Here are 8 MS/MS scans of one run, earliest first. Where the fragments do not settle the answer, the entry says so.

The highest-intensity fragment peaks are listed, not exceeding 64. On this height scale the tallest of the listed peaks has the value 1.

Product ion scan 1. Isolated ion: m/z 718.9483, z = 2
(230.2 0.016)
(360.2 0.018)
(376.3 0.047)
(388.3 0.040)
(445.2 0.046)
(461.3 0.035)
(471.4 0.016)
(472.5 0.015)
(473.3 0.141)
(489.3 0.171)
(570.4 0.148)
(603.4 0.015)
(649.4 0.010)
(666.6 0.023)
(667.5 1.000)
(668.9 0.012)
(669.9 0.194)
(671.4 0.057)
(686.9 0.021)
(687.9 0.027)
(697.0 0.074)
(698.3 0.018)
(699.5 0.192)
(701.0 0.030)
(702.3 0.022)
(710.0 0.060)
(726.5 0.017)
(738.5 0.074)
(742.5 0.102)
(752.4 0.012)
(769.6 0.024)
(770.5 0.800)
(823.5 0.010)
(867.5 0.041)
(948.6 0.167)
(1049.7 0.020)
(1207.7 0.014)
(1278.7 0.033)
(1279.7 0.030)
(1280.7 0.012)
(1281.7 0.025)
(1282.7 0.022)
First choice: [TMT6plex]-GTTPLAPPPK[TMT6plex]
Confidence in the match: 0.99
Other possibilities: none
Bonds covered: 7 of 9 | From protein: RalBP1-associated Eps domain-containing protein 1 (REPS1, Q96D71)
Assignments:
- y1, 376.3
- y2, 473.3
- y3, 570.4
- y4, 667.5
- y5, 738.5
- y7, 948.6
- b2, 388.3
- b3, 489.3
- b5, 699.5
- b6, 770.5
- b7, 867.5
- y4-H2O, 649.4
- b6-H2O, 752.4
- a2, 360.2
- a3, 461.3
- a5, 671.4
- a6, 742.5
- precursor-H2O 2+, 710.0

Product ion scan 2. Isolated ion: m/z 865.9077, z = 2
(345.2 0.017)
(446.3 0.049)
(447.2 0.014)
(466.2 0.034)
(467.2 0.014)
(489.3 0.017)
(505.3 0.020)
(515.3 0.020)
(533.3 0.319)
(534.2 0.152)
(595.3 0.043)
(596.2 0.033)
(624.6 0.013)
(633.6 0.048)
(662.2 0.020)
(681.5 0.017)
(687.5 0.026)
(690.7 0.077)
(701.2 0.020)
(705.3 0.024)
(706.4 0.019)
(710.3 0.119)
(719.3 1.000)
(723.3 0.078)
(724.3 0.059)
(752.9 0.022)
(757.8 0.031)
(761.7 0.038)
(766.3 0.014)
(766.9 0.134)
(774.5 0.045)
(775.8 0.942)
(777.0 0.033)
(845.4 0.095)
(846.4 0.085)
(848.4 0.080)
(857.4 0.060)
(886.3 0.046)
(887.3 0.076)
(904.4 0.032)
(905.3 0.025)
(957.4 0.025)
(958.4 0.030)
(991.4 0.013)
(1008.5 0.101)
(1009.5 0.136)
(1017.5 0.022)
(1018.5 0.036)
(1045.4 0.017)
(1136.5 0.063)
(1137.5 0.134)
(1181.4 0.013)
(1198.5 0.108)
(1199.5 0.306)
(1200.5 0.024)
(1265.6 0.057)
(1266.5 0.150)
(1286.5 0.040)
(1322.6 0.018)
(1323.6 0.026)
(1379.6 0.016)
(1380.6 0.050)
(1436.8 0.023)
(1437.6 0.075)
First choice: [TMT6plex]-DTSPGSAYQEGGGLY
Confidence in the match: 0.99
Other possibilities: none
Bonds covered: 12 of 14 | From protein: 26S proteasome non-ATPase regulatory subunit 1 (PSMD1, Q99460) | Peptide ends: one end was not made by the enzyme
Assignments:
- y5, 466.2
- y6, 595.3
- y7, 723.3
- y8, 886.3
- y9, 957.4
- y12, 1198.5
- b1, 345.2
- b2, 446.3
- b3, 533.3
- b5, 687.5
- b7, 845.4
- b8, 1008.5
- b9, 1136.5
- b10, 1265.6
- b11, 1322.6
- b12, 1379.6
- b13, 1436.8
- y7-H2O, 705.3
- b3-H2O, 515.3
- a3, 505.3
- b2 isotope, 447.2
- y5 isotope, 467.2
- b3 isotope, 534.2

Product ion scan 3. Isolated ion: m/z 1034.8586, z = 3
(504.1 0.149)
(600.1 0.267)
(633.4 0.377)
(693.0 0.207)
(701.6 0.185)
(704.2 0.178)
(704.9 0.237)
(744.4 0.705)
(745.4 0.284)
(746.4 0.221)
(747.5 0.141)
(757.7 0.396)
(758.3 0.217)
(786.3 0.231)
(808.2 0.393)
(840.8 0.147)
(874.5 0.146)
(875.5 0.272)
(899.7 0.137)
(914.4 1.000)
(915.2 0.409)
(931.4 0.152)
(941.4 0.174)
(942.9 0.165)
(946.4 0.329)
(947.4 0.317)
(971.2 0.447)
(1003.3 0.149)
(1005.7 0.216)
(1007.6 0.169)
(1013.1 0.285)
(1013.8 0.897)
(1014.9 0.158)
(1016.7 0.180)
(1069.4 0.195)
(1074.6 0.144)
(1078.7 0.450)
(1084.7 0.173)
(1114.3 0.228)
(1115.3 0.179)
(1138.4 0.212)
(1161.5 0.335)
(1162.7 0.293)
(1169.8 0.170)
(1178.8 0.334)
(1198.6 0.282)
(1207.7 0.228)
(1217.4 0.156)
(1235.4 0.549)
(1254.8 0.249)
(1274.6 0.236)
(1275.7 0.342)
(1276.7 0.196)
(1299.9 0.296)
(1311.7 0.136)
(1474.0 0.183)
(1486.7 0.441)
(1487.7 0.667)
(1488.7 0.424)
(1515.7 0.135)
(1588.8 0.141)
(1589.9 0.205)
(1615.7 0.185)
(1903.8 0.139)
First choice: [TMT6plex]-RDQDEPVEWETPDLSQAEIEQK[TMT6plex] at M+2
Confidence in the match: 0.40
Other possibilities: [TMT6plex]-RDQ[Deamidated]DEPVEWETPDLSQAEIEQK[TMT6plex] at M+1 - 0.40; [TMT6plex]-RDQDEPVEWETPDLSQ[Deamidated]AEIEQK[TMT6plex] at M+1 - 0.15
Either deamidation, or the instrument picked a heavier isotope.
From protein: Isoform C of Ras association domain-containing protein 1 (RASSF1, Q9NS23-4)
Assignments (top candidate):
- y3, 633.4
- y4, 746.4
- y5, 875.5
- y6, 946.4
- y7, 1074.6
- y8, 1161.5
- y9, 1274.6
- y11, 1486.7
- y15 2+, 1016.7
- b4, 744.4
- b8, 1198.6
- b9 2+, 693.0
- b10 2+, 757.7
- b11 2+, 808.2
- b13 2+, 914.4
- b15 2+, 1013.8
- y15-H2O 2+, 1007.6
- b4 isotope, 745.4
- y8 isotope, 1162.7

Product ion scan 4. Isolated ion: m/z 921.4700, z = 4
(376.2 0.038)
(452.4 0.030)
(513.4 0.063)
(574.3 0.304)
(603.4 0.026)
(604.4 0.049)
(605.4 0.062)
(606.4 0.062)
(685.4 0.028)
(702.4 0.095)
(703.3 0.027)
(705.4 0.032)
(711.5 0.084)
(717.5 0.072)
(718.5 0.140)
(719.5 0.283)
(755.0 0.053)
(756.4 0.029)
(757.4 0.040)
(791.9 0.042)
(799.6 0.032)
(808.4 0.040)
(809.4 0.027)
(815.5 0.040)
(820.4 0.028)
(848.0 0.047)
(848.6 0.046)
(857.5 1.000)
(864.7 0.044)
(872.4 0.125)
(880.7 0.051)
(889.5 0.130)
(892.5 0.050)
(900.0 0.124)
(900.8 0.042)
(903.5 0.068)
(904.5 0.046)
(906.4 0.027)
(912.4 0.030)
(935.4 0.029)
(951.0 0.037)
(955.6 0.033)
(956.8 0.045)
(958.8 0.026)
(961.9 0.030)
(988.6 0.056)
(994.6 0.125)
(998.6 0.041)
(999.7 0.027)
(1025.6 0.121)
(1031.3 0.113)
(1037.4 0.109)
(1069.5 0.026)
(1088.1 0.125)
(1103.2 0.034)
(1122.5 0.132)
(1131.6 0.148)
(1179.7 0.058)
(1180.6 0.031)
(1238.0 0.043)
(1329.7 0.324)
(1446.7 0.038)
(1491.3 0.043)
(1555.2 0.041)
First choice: [TMT6plex]-GAAAADLLSSS[Phospho]PESQHGGTQSPGGGQPLLQPTK[TMT6plex]
Confidence in the match: 0.55
Other possibilities: [TMT6plex]-GAAAADLLSS[Phospho]SPESQHGGTQSPGGGQPLLQPTK[TMT6plex] - 0.10; [TMT6plex]-GAAAADLLSSSPES[Phospho]QHGGTQSPGGGQPLLQPTK[TMT6plex] - 0.10; other - 0.25
Same sequence; the site is what is uncertain.
Assignments (top candidate):
- y1, 376.2
- y3, 574.3
- y4, 702.4
- y5, 815.5
- y7, 1025.6
- y7 2+, 513.4
- y12 2+, 711.5
- y13 2+, 755.0
- b7, 799.6
- b8, 912.4
- b20 2+, 1088.1
- b21 2+, 1131.6
- b26 2+, 1329.7
- b29 2+, 1491.3
- y4-NH3, 685.4
- b21-H2O 2+, 1122.5
- y4 isotope, 703.3

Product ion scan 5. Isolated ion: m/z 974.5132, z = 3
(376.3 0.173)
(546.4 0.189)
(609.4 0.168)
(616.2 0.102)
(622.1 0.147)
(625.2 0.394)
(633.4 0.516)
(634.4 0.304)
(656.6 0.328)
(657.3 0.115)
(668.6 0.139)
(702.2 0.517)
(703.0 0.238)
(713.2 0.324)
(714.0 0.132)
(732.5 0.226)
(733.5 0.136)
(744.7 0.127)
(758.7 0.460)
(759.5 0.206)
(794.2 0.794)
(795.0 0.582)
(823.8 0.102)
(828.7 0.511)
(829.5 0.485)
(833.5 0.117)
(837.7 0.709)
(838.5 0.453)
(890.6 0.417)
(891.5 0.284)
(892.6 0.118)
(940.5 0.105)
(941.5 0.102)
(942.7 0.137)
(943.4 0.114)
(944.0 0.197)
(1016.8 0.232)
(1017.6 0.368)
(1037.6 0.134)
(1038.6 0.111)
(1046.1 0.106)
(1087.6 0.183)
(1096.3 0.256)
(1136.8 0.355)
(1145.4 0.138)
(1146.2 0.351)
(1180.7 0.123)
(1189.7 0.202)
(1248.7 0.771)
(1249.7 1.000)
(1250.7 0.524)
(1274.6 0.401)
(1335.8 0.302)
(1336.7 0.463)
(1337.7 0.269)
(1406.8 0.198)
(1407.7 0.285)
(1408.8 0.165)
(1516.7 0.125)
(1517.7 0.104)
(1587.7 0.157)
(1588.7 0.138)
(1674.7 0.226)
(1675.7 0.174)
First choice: [TMT6plex]-LHEPYASSQC[Carbamidomethyl]IASPNFGTVSGLK[TMT6plex]
Confidence in the match: 0.99
Other possibilities: none
Bonds covered: 14 of 22 | From protein: Centriolar coiled-coil protein of 110 kDa (CCP110, O43303)
Assignments:
- y1, 376.3
- y3, 546.4
- y4, 633.4
- y5, 732.5
- y6, 833.5
- y7, 890.6
- y8, 1037.6
- y10, 1248.7
- y10 2+, 625.2
- y11, 1335.8
- y11 2+, 668.6
- y12, 1406.8
- b3, 609.4
- b6, 940.5
- b9 2+, 622.1
- b10 2+, 702.2
- b11 2+, 758.7
- b12 2+, 794.2
- b13 2+, 837.7
- b15 2+, 943.4
- b16 2+, 1016.8
- b19 2+, 1145.4
- y5 isotope, 733.5
- y7 isotope, 891.5
- y8 isotope, 1038.6

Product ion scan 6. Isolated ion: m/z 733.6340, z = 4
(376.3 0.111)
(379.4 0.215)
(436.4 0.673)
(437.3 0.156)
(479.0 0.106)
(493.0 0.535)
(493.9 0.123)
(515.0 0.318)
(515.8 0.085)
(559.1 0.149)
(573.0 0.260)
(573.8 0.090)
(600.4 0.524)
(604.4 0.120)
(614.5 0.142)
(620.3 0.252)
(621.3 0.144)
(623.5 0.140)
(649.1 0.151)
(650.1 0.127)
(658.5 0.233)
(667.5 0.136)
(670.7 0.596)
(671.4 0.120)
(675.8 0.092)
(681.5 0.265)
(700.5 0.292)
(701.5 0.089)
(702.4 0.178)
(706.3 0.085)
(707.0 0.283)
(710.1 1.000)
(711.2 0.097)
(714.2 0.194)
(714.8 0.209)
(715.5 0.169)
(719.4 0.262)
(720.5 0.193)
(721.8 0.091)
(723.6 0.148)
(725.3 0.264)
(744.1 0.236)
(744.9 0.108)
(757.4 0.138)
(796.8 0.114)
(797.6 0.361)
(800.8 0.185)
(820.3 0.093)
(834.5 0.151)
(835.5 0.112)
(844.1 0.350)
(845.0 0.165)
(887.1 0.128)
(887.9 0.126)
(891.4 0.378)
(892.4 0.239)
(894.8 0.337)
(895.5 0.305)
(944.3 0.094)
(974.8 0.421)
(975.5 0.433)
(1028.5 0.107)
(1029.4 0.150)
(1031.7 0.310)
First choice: [TMT6plex]-NLYHNLC[Carbamidomethyl]TSLFPTIHGN[Deamidated]DEVK[TMT6plex]
Confidence in the match: 0.98
Other possibilities: none
Bonds covered: 14 of 20 | From protein: DNA replication licensing factor MCM6 (MCM6, Q14566)
Assignments:
- y1, 376.3
- y3, 604.4
- y4, 719.4
- y5, 834.5
- y6, 891.4
- y7, 1028.5
- y7 2+, 515.0
- y10 2+, 670.7
- y11 2+, 744.1
- y13 2+, 844.1
- y14 2+, 894.8
- y15 2+, 974.8
- b3, 620.3
- b4, 757.4
- b4 2+, 379.4
- b5 2+, 436.4
- b6 2+, 493.0
- b7 2+, 573.0
- b8 2+, 623.5
- b10 2+, 723.6
- y6 isotope, 892.4

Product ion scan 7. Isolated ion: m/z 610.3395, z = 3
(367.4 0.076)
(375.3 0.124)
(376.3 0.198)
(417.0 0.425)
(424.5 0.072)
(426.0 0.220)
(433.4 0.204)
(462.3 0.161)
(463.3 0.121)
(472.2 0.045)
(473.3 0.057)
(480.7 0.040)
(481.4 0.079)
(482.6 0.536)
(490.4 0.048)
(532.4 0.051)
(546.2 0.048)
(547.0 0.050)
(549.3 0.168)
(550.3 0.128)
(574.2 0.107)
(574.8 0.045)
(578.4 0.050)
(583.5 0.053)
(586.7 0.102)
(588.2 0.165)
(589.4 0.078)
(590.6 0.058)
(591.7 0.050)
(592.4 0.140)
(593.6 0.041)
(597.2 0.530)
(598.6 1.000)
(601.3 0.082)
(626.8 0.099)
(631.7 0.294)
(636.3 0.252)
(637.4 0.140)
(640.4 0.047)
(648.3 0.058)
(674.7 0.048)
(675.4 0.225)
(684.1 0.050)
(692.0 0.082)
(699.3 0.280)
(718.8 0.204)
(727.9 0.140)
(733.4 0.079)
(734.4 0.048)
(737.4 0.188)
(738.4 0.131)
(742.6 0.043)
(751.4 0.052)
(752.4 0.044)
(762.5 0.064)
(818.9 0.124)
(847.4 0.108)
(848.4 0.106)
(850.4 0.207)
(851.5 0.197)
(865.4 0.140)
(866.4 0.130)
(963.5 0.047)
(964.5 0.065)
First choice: [TMT6plex]-SSFISVLQTSSSSLR at M+1
Confidence in the match: 0.99
Other possibilities: none
Bonds covered: 8 of 14 | From protein: CD82 antigen (CD82, P27701)
Assignments:
- y3, 375.3
- y4, 462.3
- y5, 549.3
- y6, 636.3
- y7, 737.4
- y8, 865.4
- y8 2+, 433.4
- b5, 751.4
- b6, 850.4
- b7, 963.5
- b7 2+, 482.6
- b9 2+, 597.2
- b10 2+, 640.4
- b12 2+, 727.9
- y8-H2O, 847.4
- b5-H2O, 733.4
- a2 or b5 2+, 376.3
- b5-H2O isotope, 734.4

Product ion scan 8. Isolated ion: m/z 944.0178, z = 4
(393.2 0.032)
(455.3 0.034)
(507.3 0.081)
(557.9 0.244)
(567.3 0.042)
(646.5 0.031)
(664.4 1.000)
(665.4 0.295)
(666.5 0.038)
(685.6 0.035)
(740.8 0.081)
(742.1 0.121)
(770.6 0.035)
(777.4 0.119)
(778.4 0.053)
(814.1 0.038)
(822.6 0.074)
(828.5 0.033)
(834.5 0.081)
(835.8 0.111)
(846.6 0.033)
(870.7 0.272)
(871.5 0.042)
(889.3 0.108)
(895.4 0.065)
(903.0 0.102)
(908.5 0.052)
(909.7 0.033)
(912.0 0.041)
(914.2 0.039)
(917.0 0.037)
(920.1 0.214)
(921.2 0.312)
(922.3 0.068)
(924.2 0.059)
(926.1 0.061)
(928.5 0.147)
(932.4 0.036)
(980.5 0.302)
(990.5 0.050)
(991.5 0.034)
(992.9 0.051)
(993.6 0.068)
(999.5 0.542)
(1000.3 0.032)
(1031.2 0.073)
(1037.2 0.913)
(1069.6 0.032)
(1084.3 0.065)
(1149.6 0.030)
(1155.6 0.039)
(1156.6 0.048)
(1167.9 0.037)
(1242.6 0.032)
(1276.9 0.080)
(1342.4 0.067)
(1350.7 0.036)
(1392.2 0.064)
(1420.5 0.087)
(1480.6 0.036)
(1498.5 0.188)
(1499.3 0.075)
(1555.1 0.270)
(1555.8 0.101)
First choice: [TMT6plex]-RLEDQAATPTGLGSLTPSAAGSTASLVGVGLPPPTPR at M+1
Confidence in the match: 0.99
Other possibilities: none
Bonds covered: 15 of 36 | From protein: KN motif and ankyrin repeat domain-containing protein 2 (KANK2, Q63ZY3)
Assignments:
- y5, 567.3
- y6, 664.4
- y7, 777.4
- y8, 834.5
- y10, 990.5
- b7 2+, 507.3
- b8 2+, 557.9
- b12 2+, 742.1
- b13 2+, 770.6
- b14 2+, 814.1
- b15 2+, 870.7
- b16 2+, 921.2
- b20 2+, 1084.3
- b26 2+, 1342.4
- b28 2+, 1420.5
- b30 2+, 1498.5
- b31 2+, 1555.1
- y6 isotope, 665.4
- y7 isotope, 778.4
- y10 isotope, 991.5

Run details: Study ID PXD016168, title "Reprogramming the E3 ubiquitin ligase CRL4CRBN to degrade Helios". Sample organism: Homo sapiens. Sample details: run type: fraction series; strain: Jurkat; material: cells; health: T-cell acute lymphoblastic leukemia cell line; time: 4 hours; tmt channels: vehicle (DMSO) x3, ALV1 1 µM, ALV2 1 µM; fraction: 4. Enzyme: trypsin. Precursors were fragmented using CID; instrument: Orbitrap Fusion Lumos. The fragment scans are low resolution (about ±0.5 m/z).